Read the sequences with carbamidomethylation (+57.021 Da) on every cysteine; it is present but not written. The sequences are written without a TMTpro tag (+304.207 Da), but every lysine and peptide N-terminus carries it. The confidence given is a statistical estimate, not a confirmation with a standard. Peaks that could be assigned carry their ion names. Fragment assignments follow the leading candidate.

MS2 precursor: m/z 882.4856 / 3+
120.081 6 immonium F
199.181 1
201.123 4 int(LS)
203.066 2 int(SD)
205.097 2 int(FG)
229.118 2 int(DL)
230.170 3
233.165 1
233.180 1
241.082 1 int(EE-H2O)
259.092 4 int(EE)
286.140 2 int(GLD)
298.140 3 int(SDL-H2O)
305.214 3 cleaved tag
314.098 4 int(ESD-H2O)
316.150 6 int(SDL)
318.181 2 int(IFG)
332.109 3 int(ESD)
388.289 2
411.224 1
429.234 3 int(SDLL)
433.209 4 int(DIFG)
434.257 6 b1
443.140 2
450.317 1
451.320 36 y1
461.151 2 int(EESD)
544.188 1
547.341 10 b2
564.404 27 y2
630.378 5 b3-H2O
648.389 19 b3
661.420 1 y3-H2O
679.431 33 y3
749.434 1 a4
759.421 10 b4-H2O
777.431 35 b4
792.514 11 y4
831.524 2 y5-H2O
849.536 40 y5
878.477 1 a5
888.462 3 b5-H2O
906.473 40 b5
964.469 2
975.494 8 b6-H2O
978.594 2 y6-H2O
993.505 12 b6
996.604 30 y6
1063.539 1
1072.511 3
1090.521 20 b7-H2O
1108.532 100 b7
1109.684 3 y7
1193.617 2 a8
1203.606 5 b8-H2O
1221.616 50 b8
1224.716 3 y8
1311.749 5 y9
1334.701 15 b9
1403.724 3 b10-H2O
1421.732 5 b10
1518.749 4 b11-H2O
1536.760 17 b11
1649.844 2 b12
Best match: ELTEESDLLSDIFGLDLK
Reliability: firm, 99%
Modifications: only the fixed ones
Formula: C106[13C]14H195N21[15N]4O40
Error: +0.2 ppm
Share of listed intensity explained: 97%
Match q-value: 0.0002
Precursor neutral mass: 2644.435 Da
Residues the ladder does not order: none

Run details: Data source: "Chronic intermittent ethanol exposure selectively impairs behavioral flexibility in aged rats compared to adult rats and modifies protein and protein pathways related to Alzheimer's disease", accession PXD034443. The biological source of the sample is Rattus norvegicus. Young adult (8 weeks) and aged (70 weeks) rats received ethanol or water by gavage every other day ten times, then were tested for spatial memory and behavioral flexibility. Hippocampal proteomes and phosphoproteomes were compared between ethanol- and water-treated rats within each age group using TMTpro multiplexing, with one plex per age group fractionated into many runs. Experimental condition: material: hippocampus; time: young adult (8 weeks old at start); tmt mix: ethanol gavage and water gavage rats; fraction: 23. Proteolysis was carried out with trypsin. Run on Q Exactive HF.